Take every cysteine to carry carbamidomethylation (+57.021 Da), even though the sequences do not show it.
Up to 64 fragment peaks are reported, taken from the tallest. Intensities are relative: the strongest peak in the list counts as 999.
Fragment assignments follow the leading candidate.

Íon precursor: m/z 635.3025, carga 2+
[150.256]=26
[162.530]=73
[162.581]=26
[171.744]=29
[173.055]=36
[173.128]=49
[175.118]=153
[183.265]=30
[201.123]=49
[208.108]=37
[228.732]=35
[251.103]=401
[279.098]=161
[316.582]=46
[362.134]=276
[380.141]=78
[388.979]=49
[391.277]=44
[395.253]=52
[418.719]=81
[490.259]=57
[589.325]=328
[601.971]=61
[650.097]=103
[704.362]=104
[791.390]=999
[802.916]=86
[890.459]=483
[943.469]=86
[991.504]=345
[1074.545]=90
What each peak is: y1 at 175.118; y4 at 490.259; y5 at 589.325; y6 at 704.362; y7 at 791.390; y8 at 890.459; y9 at 991.504; b2 at 279.098; b3 at 380.141; b3-18 at 362.134; a2 at 251.103; int. TV-28 at 173.128; int. TV at 201.123
Peptide matches:
1) DYTVSDVSIDR (prob. 99%)
Formula: C53H84N14O22; Theoretical neutral mass: 1268.5885 Da; Bond coverage: 7 of 10; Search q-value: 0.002; Specificity: one end was not made by the enzyme; Order not shown by the fragments: D1-Y2, S8-D10

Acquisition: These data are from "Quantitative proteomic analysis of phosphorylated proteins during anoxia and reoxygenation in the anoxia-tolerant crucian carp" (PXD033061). Taxon: Carassius carassius. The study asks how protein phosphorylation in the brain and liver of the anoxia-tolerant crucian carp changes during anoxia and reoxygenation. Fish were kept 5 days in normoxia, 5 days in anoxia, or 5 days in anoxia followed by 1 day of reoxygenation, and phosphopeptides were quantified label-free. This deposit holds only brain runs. Experimental condition: material: brain; extract: phosphopeptides (TiO2 enrichment). Protein digestion was performed with trypsin. The spectra were recorded on Q Exactive.